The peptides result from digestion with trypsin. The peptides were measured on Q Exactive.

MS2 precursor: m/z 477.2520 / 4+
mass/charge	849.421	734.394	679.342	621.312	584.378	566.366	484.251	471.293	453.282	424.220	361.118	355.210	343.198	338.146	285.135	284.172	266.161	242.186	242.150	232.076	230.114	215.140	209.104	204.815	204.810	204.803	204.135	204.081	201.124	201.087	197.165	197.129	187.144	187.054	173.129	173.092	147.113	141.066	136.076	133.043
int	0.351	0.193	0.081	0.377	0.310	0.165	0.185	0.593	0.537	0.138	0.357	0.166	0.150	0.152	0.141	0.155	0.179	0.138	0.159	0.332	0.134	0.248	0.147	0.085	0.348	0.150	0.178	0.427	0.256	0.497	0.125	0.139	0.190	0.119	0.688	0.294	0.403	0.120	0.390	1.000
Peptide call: KLQTLC(cam)AEIDIHEAHK
Chance of being right: 0.99
Modifications: carbamidomethylation on C6 | Elemental formula: C82H136N24O26S | Monoisotopic mass: 1904.9778 Da | Precursor mass error: +0.6 ppm | Explained intensity: 50% | Observed mass: 1904.979 Da | Order taken from the database: K1-L2, Q3-T4, C6-I9
Peak labels: 133.043 [immonium C(cam)], 147.113 [y1], 242.186 [b2], 266.161 [y2-H2O], 284.172 [y2], 338.146 [internal HEA], 343.198 [internal LQT], 355.210 [y3], 361.118 [internal C(cam)AE], 453.282 [b4-H2O], 471.293 [b4], 484.251 [y4], 566.366 [b5-H2O], 584.378 [b5], 621.312 [y5], 734.394 [y6], 849.421 [y7]